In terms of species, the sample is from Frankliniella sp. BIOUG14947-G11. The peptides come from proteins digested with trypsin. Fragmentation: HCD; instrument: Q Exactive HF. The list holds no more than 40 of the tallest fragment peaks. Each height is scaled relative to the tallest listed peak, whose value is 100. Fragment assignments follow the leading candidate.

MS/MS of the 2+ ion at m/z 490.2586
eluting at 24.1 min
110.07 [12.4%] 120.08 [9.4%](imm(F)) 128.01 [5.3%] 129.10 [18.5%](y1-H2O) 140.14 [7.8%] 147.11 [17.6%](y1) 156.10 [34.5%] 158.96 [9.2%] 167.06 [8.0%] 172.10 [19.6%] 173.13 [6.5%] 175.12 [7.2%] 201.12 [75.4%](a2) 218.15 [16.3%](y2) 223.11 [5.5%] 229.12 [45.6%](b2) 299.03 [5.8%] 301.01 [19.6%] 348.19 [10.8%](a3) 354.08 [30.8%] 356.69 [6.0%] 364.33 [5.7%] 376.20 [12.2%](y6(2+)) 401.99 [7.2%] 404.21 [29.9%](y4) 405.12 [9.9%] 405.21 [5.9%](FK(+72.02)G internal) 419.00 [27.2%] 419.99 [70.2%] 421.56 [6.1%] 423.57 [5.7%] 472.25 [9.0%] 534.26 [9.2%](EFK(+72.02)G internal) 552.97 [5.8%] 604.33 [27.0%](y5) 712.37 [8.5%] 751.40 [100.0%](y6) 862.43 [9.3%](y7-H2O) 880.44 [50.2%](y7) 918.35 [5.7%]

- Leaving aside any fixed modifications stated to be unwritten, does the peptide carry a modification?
  Yes. Modification list: lactylation on K4.

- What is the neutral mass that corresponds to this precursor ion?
  Neutral mass = 2 × (m/z − 1.00728) = 978.503 Da.

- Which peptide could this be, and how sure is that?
  VEFK(+72.02)GEAK
Match confidence: 90%

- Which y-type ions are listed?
  y1, y2, y4, y5, y6 and y7.

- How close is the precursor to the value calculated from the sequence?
  The mass error is +0.4 ppm, as the calculated m/z is 490.2584.